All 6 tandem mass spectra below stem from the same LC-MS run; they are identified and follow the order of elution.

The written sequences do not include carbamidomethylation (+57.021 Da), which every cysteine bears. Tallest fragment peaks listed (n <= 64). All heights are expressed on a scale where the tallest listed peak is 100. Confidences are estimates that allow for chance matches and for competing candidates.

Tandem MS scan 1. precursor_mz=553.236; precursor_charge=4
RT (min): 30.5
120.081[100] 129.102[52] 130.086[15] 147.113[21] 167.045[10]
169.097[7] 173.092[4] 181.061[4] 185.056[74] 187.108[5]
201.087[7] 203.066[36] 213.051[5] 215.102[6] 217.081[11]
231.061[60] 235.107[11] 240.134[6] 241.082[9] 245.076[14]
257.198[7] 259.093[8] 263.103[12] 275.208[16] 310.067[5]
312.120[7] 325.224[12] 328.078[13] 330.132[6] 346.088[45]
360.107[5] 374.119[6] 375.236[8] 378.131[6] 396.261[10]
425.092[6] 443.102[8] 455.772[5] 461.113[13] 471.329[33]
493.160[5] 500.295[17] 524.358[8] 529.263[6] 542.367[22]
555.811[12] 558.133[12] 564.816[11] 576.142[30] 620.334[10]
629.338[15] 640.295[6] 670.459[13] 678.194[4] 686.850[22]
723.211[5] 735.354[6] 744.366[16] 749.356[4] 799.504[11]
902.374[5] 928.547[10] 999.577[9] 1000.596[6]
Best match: DDDDDFDDEEAEEKAPVKK [confident]
Assigned peaks:
mz,ion
147.11,y(1)
275.21,y(2)
471.33,y(4)
542.37,y(5)
670.46,y(6)
799.50,y(7)
928.55,y(8)
999.58,y(9)
500.30,y(9)++
564.82,y(10)++
629.34,y(11)++
686.85,y(12)++
744.37,y(13)++
231.06,b(2)
346.09,b(3)
461.11,b(4)
576.14,b(5)
723.21,b(6)
129.10,y(1)-H2O
130.09,y(1)-NH3
257.20,y(2)-H2O
455.77,y(8)-H2O++
555.81,y(10)-H2O++
620.33,y(11)-H2O++
735.35,y(13)-H2O++
213.05,b(2)-H2O
328.08,b(3)-H2O
443.10,b(4)-H2O
558.13,b(5)-H2O
203.07,a(2)
169.10,internal AP
173.09,internal EA-CO
201.09,internal EA
217.08,internal DE-CO
235.11,internal DF-CO
241.08,internal EE-H2O
245.08,internal DE
259.09,internal EE
263.10,internal DF
312.12,internal EEA-H2O
325.22,internal PVK
330.13,internal EEA
374.12,internal DEE
378.13,internal DDF
396.26,internal KAPV
493.16,internal DDDF
120.08,imm F

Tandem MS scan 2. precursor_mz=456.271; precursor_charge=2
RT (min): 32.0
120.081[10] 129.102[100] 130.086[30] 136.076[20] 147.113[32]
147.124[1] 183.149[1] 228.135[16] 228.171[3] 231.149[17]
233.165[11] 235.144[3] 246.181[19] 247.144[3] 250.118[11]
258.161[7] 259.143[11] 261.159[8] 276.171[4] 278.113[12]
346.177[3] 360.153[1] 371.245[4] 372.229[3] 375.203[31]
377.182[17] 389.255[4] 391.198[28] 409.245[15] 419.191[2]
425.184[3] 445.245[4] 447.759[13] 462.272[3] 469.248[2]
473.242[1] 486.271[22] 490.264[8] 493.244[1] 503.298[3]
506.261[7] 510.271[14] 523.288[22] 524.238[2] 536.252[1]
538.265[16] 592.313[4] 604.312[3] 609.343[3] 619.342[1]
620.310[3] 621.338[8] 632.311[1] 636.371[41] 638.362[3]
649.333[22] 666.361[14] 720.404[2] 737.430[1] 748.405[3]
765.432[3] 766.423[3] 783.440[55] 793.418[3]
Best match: KFINYVK [confident]
Assigned peaks:
mz,ion
147.11,y(1)
246.18,y(2)
409.25,y(3)
523.29,y(4)
636.37,y(5)
783.44,y(6)
276.17,b(2)
389.26,b(3)
503.30,b(4)
666.36,b(5)
765.43,b(6)
129.10,y(1)-H2O
130.09,y(1)-NH3
228.17,y(2)-H2O
506.26,y(4)-NH3
619.34,y(5)-NH3
258.16,b(2)-H2O
259.14,b(2)-NH3
371.25,b(3)-H2O
372.23,b(3)-NH3
486.27,b(4)-NH3
649.33,b(5)-NH3
748.41,b(6)-NH3
638.36,a(5)
737.43,a(6)
447.76,precursor-NH3++
228.14,internal IN
233.17,internal FI-CO
250.12,internal NY-CO
261.16,internal FI
278.11,internal NY
375.20,internal FIN
377.18,internal NYV
391.20,internal INY
490.26,internal INYV
538.27,internal FINY
120.08,imm F
136.08,imm Y

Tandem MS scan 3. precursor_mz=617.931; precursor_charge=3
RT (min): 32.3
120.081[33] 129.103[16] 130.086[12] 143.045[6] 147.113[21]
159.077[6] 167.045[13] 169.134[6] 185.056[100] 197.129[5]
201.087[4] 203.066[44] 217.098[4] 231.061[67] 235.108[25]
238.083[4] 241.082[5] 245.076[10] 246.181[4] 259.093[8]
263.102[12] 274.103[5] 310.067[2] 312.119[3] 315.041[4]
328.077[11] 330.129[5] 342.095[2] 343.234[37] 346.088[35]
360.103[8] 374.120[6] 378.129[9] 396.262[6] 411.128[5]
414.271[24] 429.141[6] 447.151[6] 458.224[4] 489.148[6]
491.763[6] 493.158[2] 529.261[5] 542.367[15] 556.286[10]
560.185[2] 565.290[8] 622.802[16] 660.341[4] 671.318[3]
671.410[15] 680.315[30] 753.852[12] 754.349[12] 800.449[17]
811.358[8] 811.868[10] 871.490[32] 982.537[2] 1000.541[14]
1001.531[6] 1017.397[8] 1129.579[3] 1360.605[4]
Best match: DDDFDDEEAEEKAPVK [confident]
Assigned peaks:
mz,ion
147.11,y(1)
246.18,y(2)
343.23,y(3)
414.27,y(4)
542.37,y(5)
671.41,y(6)
800.45,y(7)
871.49,y(8)
1000.54,y(9)
1129.58,y(10)
565.29,y(10)++
622.80,y(11)++
680.32,y(12)++
753.85,y(13)++
811.36,y(14)++
231.06,b(2)
346.09,b(3)
493.16,b(4)
129.10,y(1)-H2O
130.09,y(1)-NH3
396.26,y(4)-H2O
491.76,y(9)-H2O++
556.29,y(10)-H2O++
671.32,y(12)-H2O++
328.08,b(3)-H2O
203.07,a(2)
169.13,internal PV-CO
197.13,internal PV
201.09,internal EA
235.11,internal DF-CO
241.08,internal EE-H2O
245.08,internal DE
259.09,internal EE
263.10,internal DF
312.12,internal EEA-H2O
330.13,internal EEA
342.10,internal DDE-H2O
360.10,internal DDE
374.12,internal DEE
378.13,internal DDF
458.22,internal AEEK
489.15,internal DDEE
120.08,imm F
754.35,y(13)++ 13C

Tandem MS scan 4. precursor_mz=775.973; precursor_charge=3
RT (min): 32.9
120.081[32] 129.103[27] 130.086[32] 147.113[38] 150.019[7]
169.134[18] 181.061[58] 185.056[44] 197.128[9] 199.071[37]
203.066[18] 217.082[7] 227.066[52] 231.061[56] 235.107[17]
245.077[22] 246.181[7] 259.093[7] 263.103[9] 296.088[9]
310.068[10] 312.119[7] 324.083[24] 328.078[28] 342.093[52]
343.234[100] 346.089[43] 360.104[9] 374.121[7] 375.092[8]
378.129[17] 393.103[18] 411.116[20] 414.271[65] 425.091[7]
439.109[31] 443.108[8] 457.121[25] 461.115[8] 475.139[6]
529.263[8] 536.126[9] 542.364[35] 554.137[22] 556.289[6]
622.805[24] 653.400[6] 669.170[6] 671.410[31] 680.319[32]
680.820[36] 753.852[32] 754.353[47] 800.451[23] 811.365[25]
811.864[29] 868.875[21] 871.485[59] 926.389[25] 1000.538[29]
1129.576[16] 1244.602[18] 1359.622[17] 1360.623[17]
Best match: EDDDDDDFDDEEAEEKAPVK [confident]
Assigned peaks:
mz,ion
147.11,y(1)
246.18,y(2)
343.23,y(3)
414.27,y(4)
542.36,y(5)
671.41,y(6)
800.45,y(7)
871.49,y(8)
1000.54,y(9)
1129.58,y(10)
1244.60,y(11)
622.81,y(11)++
1359.62,y(12)
680.32,y(12)++
753.85,y(13)++
811.37,y(14)++
868.88,y(15)++
926.39,y(16)++
245.08,b(2)
360.10,b(3)
129.10,y(1)-H2O
130.09,y(1)-NH3
653.40,y(6)-H2O
556.29,y(10)-H2O++
227.07,b(2)-H2O
342.09,b(3)-H2O
457.12,b(4)-H2O
217.08,a(2)
169.13,internal PV-CO
197.13,internal PV
203.07,internal DD-CO
231.06,internal DD
235.11,internal DF-CO
259.09,internal EE
263.10,internal DF
346.09,internal DDD
374.12,internal DEE
378.13,internal DDF
461.12,internal DDDD
120.08,imm F
680.82,y(12)++ 13C
754.35,y(13)++ 13C
811.86,y(14)++ 13C
1360.62,y(12) 13C

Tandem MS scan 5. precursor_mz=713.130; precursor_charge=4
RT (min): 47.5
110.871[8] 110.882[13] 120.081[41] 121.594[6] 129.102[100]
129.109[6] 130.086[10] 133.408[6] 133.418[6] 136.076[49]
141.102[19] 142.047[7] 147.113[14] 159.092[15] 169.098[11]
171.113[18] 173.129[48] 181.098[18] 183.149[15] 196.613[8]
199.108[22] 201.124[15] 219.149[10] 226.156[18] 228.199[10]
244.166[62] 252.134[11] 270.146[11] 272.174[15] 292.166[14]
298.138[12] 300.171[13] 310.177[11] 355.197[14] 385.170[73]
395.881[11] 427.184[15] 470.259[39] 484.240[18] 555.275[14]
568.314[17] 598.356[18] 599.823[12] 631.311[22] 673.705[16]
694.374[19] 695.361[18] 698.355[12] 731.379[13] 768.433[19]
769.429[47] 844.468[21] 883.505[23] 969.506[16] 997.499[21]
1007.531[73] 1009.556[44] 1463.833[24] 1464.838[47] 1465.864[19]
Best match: PTADVFVTPAEEKPIEIQWVKPEPK at M+1 [fairly confident]
Assigned peaks:
mz,ion
147.11,y(1)
244.17,y(2)
470.26,y(4)
598.36,y(5)
883.51,y(7)
1463.83,y(12)
1009.56,y(17)++
199.11,b(2)
270.15,b(3)
385.17,b(4)
484.24,b(5)
631.31,b(6)
129.10,y(1)-H2O
130.09,y(1)-NH3
226.16,y(2)-H2O
355.20,y(3)-H2O
181.10,b(2)-H2O
252.13,b(3)-H2O
171.11,a(2)
298.14,internal PAE
427.18,internal PAEE
555.28,internal PAEEK
120.08,imm F
159.09,imm W
1464.84,y(12) 13C

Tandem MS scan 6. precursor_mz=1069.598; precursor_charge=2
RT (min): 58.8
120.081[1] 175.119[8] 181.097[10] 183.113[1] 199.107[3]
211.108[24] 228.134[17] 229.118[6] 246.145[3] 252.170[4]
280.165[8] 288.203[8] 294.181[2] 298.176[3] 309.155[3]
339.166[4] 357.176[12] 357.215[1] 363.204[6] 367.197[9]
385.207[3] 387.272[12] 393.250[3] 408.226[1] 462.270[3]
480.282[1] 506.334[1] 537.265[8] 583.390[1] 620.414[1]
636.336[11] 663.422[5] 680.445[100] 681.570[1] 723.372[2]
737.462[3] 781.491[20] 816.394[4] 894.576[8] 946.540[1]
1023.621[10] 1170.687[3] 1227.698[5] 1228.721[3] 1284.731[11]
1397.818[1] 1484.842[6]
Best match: [+42.0106]-SVQPTVSLGGFEITPPVVLR [confident]
Assigned peaks:
mz,ion
175.12,y(1)
288.20,y(2)
387.27,y(3)
583.39,y(5)
680.45,y(6)
781.49,y(7)
894.58,y(8)
1023.62,y(9)
1170.69,y(10)
1227.70,y(11)
1284.73,y(12)
1397.82,y(13)
1484.84,y(14)
229.12,b(2)
357.18,b(3)
663.42,y(6)-NH3
946.54,y(18)-H2O++
211.11,b(2)-H2O
339.17,b(3)-H2O
537.27,b(5)-H2O
636.34,b(6)-H2O
723.37,b(7)-H2O
181.10,internal PT-H2O
199.11,internal PT
228.13,internal VQ
280.17,internal PTV-H2O
294.18,internal PPV
298.18,internal PTV
357.22,internal VSLG
385.21,internal PTVS
393.25,internal PPVV
506.33,internal PPVVL
120.08,imm F

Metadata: The sample was prepared from Homo sapiens. Fragment ions were generated by HCD.